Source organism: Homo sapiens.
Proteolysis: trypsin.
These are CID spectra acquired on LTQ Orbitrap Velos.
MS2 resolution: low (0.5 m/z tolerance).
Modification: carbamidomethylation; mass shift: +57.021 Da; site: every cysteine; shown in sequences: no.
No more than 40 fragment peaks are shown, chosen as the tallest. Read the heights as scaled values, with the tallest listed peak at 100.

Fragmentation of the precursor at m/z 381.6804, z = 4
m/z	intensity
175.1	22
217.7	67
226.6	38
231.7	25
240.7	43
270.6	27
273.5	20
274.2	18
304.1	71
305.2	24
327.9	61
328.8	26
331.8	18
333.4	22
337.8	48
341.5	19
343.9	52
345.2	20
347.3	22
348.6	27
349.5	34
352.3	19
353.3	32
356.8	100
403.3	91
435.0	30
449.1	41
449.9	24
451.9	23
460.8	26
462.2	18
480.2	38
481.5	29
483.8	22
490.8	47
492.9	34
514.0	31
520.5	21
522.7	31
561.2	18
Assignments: y1 175.1; y2 304.1; y3 403.3; y7++ 449.1; y8++ 522.7; b4 480.2; b4++ 240.7; b8++ 492.9; b9++ 561.2; b4-H2O 462.2; b8-H2O++ 483.8
First choice: ERGHM(ox)LEN(deam)HVER - 95%
Modified residues: oxidation on M5 and deamidation on N8; Monoisotopic mass: 1522.6947 Da; Precursor mass error: -1.4 ppm; Species: Homo sapiens; Precursor neutral mass: 1522.692 Da; Residues whose order the peaks leave open: E1-H4, L6-N8